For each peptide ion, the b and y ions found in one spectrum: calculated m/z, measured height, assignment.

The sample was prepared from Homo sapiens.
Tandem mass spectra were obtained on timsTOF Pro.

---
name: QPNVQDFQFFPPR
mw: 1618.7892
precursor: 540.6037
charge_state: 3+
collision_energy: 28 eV
masses: [340.162, 369.224, 439.230, 516.293, 567.289, 663.361, 682.315, 791.420, 829.384, 938.488, 957.442, 1053.515]
heights: [684, 779, 543, 999, 519, 519, 661, 841, 330, 268, 527, 629]
ann: ["b3", "y3", "b4", "y4", "b5", "y5", "b6", "y6", "b7", "y7", "b8", "y8"]

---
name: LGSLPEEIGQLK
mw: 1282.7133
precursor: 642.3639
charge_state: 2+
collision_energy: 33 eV
masses: [260.197, 445.277, 558.361, 687.404, 913.499, 1024.531, 1026.583]
heights: [522, 212, 757, 999, 409, 500, 469]
ann: ["y2", "y4", "y5", "y6", "y8", "b10", "y9"]

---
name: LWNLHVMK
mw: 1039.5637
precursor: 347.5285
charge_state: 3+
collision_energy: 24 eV
masses: [278.153, 300.171, 414.214, 514.281, 627.365, 741.408]
heights: [999, 570, 373, 514, 672, 747]
ann: ["y2", "b2", "b3", "y4", "y5", "y6"]